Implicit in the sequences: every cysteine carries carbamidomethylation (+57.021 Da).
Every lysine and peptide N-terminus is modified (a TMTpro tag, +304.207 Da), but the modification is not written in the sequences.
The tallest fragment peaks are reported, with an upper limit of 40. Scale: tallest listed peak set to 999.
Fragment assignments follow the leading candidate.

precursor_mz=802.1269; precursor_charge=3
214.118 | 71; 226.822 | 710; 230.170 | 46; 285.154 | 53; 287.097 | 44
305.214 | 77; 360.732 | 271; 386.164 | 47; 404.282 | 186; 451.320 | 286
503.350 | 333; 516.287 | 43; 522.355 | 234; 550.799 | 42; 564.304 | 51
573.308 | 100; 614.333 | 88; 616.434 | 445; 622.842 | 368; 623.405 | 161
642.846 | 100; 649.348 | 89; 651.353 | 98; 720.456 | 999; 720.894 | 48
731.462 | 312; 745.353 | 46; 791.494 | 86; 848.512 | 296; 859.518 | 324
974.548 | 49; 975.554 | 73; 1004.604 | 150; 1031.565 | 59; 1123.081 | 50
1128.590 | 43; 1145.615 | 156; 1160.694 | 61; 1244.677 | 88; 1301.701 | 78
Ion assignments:
451.32,y1 +K
522.36,y2 +A
623.41,y3 +T
720.46,y4 +P
360.73,y4++
791.49,y5 +A
848.51,y6 +G
1004.60,y8 +GV
1160.69,y10 +GV
404.28,b1 +V
503.35,b2 +V
616.43,b3 +I
731.46,b4 +D
859.52,b5 +Q
974.55,b6 +N[+0.9840]
1031.57,b7 +G
1145.62,b8 +N
1244.68,b9 +V
1301.70,b10 +G
1128.59,b8-NH3
214.12,internal NV
285.15,internal GVGA
287.10,internal N[+0.9840]GN
386.16,internal N[+0.9840]GNV
305.21,whole tag
Plausible peptides:
1) VVIDQN[+0.9840]GNVGVGVGAPTAK (near certain, 99%)
Calculated mass: 2403.3619 Da; Precursor error: -1.2 ppm; Share of listed intensity explained: 72%; Protein match: Cell wall surface anchor family protein (Bd1334, Q6MNC5); Position in protein: 984-1002; Observed mass: 2403.359 Da

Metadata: The digestion used trypsin. Data were collected on Orbitrap Fusion Lumos.